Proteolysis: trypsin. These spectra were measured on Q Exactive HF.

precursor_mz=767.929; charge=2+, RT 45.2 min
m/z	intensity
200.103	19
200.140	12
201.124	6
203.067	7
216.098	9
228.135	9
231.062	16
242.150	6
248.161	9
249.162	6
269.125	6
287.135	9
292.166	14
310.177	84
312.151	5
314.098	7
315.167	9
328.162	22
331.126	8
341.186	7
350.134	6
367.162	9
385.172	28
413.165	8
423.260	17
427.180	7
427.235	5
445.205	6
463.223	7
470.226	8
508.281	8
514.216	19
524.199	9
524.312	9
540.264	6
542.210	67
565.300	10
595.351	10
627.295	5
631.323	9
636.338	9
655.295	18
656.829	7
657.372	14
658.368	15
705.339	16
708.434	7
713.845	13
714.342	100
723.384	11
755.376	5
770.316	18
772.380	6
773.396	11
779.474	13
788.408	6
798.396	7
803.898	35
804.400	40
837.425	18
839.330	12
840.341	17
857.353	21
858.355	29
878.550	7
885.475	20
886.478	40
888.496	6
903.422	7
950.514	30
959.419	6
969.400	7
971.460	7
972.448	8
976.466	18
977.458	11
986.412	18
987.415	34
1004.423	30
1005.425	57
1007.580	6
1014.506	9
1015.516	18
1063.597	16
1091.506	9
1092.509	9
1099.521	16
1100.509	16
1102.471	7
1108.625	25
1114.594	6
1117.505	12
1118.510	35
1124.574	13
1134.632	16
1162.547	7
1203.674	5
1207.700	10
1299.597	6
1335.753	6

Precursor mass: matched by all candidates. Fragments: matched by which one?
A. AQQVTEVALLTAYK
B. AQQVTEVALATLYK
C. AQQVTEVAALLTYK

Choice B (AQQVTEVALATLYK).

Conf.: confident
Matched peaks:
310.18,y2
1108.63,y10
328.16,b3
200.10,b2
423.26,y3
292.17,y2-H2O
779.47,y7
1207.70,y11
595.35,y5
524.31,y4
708.43,y6
878.55,y8
1335.75,y12
1007.58,y9
427.24,b4